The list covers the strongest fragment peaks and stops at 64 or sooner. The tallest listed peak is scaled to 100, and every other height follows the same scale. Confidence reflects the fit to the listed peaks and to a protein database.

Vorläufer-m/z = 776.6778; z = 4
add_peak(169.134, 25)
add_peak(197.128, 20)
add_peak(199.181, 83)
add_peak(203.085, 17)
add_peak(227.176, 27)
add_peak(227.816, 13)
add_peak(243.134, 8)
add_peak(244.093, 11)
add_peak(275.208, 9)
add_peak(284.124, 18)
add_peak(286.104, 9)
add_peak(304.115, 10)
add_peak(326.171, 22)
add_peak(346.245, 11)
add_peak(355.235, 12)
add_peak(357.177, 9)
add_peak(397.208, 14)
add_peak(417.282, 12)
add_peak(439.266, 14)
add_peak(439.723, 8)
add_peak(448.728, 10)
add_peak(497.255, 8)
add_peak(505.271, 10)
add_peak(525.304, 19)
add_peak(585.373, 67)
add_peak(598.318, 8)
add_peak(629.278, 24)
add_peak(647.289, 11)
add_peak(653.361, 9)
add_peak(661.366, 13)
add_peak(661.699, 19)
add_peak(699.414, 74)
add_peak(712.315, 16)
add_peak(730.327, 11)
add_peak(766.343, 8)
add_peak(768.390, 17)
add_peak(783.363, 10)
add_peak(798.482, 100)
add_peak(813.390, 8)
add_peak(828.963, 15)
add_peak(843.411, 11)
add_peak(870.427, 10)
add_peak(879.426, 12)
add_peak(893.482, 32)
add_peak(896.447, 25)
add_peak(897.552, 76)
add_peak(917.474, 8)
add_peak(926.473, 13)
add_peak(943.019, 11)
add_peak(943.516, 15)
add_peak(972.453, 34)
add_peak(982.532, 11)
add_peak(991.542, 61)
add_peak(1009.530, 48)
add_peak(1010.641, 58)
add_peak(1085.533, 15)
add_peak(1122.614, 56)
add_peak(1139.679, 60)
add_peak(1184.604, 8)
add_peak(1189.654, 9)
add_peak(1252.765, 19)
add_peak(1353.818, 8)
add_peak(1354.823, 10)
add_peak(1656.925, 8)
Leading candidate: ILQDGAKPADLPVETSDTLELVVNPAAAKK
Conf.: 0.99
Elemental formula: C137H231N35O46
Calculated mass: 3102.6812 Da
Mass error: +0.3 ppm
Bonds covered: 20 of 29
Labelled peaks:
169.134  internal-PV-CO
197.128  internal-PV
199.181  a2
227.176  b2
243.134  internal-LE
244.093  internal-QD
275.208  y2
284.124  internal-PAD
286.104  internal-TSD-H2O
304.115  internal-TSD
326.171  internal-DLP
346.245  y3
355.235  b3
357.177  internal-LQD
397.208  internal-PADL
417.282  y4
439.266  internal-PAAAK
505.271  b10²⁺
585.373  y6
598.318  b6
629.278  internal-PVETSD
661.366  y19³⁺
661.699  y19³⁺ isotope
699.414  y7
798.482  y8
828.963  y16²⁺
893.482  y17²⁺
897.552  y9
917.474  b18-H2O²⁺
926.473  b18²⁺
943.019  y18²⁺
943.516  y18²⁺ isotope
982.532  y19-H2O²⁺
991.542  y19²⁺
1009.530  b10
1010.641  y10
1122.614  b11
1139.679  y11
1189.654  y23²⁺
1252.765  y12
1353.818  y13
1354.823  y13 isotope
1656.925  y16

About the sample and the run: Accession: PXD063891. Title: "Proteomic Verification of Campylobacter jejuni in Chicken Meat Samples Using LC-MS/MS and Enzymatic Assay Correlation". The sample: material: bacterial colonies isolated from retail chicken meat; medium: selective agar, microaerobic, 37 °C; extract: whole-cell lysate, in-gel trypsin digest. The proteins were cleaved with trypsin. Acquisition instrument: Orbitrap Exploris 240.